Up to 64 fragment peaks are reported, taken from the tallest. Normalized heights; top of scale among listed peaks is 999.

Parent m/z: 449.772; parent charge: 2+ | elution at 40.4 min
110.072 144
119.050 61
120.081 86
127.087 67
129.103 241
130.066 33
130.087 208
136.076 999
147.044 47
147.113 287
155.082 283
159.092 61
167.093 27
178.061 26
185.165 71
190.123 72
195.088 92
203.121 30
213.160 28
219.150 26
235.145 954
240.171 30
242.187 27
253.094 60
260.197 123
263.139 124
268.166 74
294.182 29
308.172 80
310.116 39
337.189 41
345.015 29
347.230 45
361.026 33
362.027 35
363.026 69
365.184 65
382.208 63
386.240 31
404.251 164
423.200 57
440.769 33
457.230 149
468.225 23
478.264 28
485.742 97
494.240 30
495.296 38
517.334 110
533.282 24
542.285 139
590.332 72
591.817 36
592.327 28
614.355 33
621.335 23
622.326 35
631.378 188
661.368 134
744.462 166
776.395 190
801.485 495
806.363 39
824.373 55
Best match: PGLNLGSLK (0.99)
Intensity explained: 40% | Precursor neutral mass: 897.529 Da | Order not fixed by the main ion series: none
Labelled peaks: 127.087 -> a2, 129.103 -> y1-H2O, 130.087 -> y1-NH3, 147.113 -> y1, 155.082 -> b2, 240.171 -> a3, 242.187 -> y2-H2O, 260.197 -> y2, 268.166 -> b3, 347.230 -> y3, 365.184 -> b4-NH3, 382.208 -> b4, 386.240 -> y4-H2O, 404.251 -> y4, 440.769 -> precursor-H2O^2, 478.264 -> b5-NH3, 495.296 -> b5, 517.334 -> y5, 614.355 -> y6-NH3, 621.335 -> b7-H2O, 622.326 -> b7-NH3, 631.378 -> y6, 744.462 -> y7, 801.485 -> y8

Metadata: This one is from Homo sapiens. Fragmentation technique: HCD.